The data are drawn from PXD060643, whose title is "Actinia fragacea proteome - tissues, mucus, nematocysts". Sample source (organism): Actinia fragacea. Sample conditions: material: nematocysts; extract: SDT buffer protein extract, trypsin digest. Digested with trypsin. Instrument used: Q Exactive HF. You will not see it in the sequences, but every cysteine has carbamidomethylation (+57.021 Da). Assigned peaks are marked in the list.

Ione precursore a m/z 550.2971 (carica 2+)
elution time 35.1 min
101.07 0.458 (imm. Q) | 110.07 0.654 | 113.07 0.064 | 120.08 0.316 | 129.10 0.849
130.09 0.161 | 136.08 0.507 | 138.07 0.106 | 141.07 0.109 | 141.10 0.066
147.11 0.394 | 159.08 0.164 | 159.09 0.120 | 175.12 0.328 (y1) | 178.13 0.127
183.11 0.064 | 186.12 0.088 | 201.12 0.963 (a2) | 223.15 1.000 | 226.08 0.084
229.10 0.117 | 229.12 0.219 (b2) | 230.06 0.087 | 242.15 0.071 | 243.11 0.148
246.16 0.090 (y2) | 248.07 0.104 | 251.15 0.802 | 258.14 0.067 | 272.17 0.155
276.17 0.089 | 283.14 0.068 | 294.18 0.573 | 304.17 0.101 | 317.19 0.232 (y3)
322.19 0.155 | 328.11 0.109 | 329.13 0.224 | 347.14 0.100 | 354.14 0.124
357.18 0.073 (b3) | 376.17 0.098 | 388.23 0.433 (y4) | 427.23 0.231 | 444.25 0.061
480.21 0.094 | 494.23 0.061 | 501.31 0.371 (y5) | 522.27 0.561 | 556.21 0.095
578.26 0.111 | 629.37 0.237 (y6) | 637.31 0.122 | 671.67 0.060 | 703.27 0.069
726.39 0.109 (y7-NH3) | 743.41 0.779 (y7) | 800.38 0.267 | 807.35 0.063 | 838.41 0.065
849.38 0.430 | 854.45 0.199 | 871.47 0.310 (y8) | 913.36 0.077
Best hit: DLQNQLAAAR, probability 0.99
Mods: none; Chemical formula: C45H78N16O16; Error: +1.3 ppm; Intensity explained: 30%; Observed mass: 1098.580 Da; Order taken from the database: D1-L2